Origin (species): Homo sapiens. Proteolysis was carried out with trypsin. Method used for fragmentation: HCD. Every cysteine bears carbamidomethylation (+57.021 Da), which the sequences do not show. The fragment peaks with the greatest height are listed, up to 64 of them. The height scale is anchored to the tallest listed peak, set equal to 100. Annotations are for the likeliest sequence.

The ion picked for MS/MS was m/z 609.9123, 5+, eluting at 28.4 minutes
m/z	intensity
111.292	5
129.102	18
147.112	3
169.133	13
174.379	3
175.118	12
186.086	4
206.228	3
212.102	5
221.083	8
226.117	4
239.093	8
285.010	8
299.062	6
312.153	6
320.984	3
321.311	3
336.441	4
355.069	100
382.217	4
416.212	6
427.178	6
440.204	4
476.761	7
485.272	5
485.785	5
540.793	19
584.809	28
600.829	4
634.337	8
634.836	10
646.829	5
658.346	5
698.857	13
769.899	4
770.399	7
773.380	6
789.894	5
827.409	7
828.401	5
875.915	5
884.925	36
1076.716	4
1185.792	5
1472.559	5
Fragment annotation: y1 +R (175.12) | y5 (658.35) | y9²⁺ (584.81) | y10²⁺ +V (634.34) | y11²⁺ +E (698.86) | y13²⁺ +AA (769.90) | y14²⁺ +D (827.41) | y15²⁺ +D (884.93) | b9²⁺ (476.76) | b10²⁺ +Q (540.79) | y15-H2O²⁺ (875.92) | internal PVD (312.15) | internal PQR (382.22) | internal PVDD (427.18) | y10²⁺ 13C (634.84) | y13²⁺ 13C (770.40)
Putative peptide: KGKPNIGQEQPVDDAAEVPQREPEKER as its M+1 isotope
Chance of being right: 0.90
Competing matches: nothing close
PTMs: none | Intensity explained: 40% | Backbone bonds with an ion: 10 of 26 | Order not shown by the fragments: K1-E9, P11-V12, P19-E22, P23-E26